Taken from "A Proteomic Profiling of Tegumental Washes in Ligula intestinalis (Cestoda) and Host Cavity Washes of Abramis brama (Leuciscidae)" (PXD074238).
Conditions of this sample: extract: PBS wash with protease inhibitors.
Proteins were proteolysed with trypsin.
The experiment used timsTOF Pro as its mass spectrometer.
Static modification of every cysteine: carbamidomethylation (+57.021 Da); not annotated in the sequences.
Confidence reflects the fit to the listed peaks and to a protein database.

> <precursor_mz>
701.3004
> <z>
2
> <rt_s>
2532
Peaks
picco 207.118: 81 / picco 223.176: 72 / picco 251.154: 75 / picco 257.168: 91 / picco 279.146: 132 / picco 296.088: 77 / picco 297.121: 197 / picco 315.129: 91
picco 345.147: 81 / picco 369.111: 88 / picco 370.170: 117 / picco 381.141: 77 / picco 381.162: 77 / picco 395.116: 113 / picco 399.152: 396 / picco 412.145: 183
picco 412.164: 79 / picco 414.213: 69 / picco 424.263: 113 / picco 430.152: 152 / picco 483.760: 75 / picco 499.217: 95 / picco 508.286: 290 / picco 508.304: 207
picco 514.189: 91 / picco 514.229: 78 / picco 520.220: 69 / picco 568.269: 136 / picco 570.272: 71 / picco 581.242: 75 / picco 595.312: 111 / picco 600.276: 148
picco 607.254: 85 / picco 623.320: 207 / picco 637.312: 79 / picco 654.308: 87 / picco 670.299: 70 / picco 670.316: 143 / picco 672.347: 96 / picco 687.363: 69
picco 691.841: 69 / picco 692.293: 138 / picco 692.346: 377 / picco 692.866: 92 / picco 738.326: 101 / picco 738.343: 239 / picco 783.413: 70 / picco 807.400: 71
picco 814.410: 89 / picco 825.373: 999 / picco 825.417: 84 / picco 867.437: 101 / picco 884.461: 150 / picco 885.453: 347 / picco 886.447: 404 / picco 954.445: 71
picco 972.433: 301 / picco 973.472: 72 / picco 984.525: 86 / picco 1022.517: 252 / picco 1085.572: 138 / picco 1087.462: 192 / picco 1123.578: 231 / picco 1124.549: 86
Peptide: (+27.99)-GTQDFSDDSFVR
Certainty: moderate
Also possible: GT(+27.99)QDFSDDSFVR [very low]
Precursor neutral mass: 1400.586 Da
Ion assignments (first sequence):
297.121  b3-H2O
315.129  b3
412.145  b4-H2O
430.152  b4
508.286  y4
623.320  y5
692.293  prec-H2O²⁺
738.343  y6
825.373  y7
954.445  y8-H2O
972.433  y8
1087.462  y9